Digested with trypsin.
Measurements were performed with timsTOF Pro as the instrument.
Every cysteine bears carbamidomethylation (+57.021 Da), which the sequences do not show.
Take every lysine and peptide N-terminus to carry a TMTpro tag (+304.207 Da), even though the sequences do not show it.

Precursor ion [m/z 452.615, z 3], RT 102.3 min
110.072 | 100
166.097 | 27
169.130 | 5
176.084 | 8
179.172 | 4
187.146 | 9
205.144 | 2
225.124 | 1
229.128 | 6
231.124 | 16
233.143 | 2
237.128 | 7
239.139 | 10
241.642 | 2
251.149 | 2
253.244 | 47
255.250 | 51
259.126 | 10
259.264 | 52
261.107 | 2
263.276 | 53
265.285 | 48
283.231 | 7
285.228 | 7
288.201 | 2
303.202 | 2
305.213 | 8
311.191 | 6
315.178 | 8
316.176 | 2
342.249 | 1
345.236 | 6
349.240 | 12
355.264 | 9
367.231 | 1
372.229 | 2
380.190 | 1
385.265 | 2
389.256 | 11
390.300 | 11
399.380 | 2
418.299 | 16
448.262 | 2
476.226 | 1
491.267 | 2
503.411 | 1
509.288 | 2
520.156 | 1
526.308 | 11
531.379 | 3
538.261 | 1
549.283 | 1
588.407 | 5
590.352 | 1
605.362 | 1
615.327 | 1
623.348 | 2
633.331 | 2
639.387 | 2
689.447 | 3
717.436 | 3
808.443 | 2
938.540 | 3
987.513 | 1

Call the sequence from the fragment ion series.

The precursor m/z of 452.615 at charge 3+ translates to a neutral mass of 1354.823 Da.

The y ladder begins at 19.018 (water plus a proton) and is read from the C-terminus:
y2 288.201: +269.183 = a mass that would fit L/I + R
y3 389.256: +101.055 = T
y4 526.308: +137.052 = H
y5 639.387: +113.079 = L/I
y ion 938.540: +299.153 = a mass that would fit L/I + W
Intact peptide (MH+) less the final y ion: 417.29 = L/I with the terminal +304.21

b ladder, starting at 1.007 for a proton, read from the N-terminus:
b1 418.299: +417.292 = L/I with the terminal +304.21
b2 531.379: +113.080 = L/I
b3 588.407: +57.028 = G
b4 717.436: +129.029 = E

Putting the steps together: LLGELHT<269.183>. This is not a full sequence. Read L as L or I.

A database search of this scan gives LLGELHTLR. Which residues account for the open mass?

Gap 269.183 -> LR (269.185)
Whole peptide: calculated 1354.826 Da, measured 1354.823.

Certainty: confident
Labelled peaks: 110.072 Imm-H; 418.299 b1; 390.300 a1; 389.256 y3; 526.308 y4; 305.213 tag ion; 311.191 y5-H2O²⁺; 588.407 b3; 938.540 y8; 531.379 b2; 689.447 a4; 717.436 b4; 808.443 y7-NH3; 288.201 y2; 509.288 y4-NH3; 639.387 y5; 372.229 y3-NH3; 380.190 int ELH